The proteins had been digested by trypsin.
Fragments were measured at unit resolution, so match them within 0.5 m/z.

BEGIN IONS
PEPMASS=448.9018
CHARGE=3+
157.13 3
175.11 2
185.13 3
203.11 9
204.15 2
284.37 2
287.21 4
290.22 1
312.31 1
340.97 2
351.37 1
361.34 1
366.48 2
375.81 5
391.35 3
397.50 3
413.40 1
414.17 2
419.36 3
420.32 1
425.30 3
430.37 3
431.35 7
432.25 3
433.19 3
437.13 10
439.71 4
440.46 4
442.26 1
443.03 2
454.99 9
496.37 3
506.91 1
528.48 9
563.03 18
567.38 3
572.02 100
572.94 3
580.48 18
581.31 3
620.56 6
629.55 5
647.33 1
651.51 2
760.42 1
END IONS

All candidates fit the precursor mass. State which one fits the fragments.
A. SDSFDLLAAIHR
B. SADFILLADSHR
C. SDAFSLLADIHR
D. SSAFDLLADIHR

Answer: A

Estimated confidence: 99%
Annotation: 185.13 = b2-H2O, 203.11 = b2, 284.37 = y5 2+, 397.50 = y7 2+, 425.30 = y3, 437.13 = b4, 454.99 = y8 2+, 496.37 = y4, 528.48 = y9 2+, 563.03 = y10-H2O 2+, 567.38 = y5, 572.02 = y10 2+, 629.55 = y11 2+